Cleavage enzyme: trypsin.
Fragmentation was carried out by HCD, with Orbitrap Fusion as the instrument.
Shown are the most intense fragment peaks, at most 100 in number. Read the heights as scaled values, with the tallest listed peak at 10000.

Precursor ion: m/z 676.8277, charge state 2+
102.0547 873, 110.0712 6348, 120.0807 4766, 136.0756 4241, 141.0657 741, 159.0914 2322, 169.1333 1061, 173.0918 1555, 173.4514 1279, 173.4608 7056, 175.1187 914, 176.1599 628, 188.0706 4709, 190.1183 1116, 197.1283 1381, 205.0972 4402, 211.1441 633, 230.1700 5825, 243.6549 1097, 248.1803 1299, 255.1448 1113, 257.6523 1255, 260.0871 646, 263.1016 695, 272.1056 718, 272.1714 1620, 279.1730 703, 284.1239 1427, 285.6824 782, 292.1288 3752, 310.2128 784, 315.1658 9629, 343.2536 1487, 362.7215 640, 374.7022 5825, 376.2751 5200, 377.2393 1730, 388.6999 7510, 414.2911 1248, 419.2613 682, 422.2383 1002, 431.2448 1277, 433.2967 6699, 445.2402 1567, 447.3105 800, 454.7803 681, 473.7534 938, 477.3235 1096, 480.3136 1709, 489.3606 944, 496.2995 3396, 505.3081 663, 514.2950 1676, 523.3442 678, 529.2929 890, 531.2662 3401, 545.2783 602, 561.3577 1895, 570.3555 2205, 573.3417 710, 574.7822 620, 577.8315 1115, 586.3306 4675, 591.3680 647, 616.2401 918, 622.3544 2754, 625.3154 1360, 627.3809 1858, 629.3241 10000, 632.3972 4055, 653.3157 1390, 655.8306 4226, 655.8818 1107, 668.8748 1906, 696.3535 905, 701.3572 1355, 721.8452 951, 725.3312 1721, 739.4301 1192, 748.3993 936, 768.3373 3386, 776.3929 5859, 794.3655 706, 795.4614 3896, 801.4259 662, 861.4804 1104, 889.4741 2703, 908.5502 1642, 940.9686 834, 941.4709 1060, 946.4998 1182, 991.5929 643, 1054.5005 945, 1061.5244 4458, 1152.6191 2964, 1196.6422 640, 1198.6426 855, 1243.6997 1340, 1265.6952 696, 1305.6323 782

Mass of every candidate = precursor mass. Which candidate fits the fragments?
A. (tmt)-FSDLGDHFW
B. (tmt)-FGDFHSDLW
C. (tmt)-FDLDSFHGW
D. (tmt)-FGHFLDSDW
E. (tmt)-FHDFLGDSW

The peptide is (tmt)-FHDFLGDSW (E). Matched ions (b and y): 3 for A, 4 for B, 3 for C, 5 for D and 14 for E.

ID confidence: secure, 99%
Fragment assignments:
110.0712 imm H
120.0807 imm F
159.0914 imm W
205.0972 y1
230.1700 cleaved tag
260.0871 internal-GDS
292.1288 y2
377.2393 b1
388.6999 b4²⁺
445.2402 b5²⁺
473.7534 b6²⁺
514.2950 b2
531.2662 b7²⁺
574.7822 b8²⁺
629.3241 b3
748.3993 a4
776.3929 b4
861.4804 a5
889.4741 b5
946.4998 b6
1061.5244 b7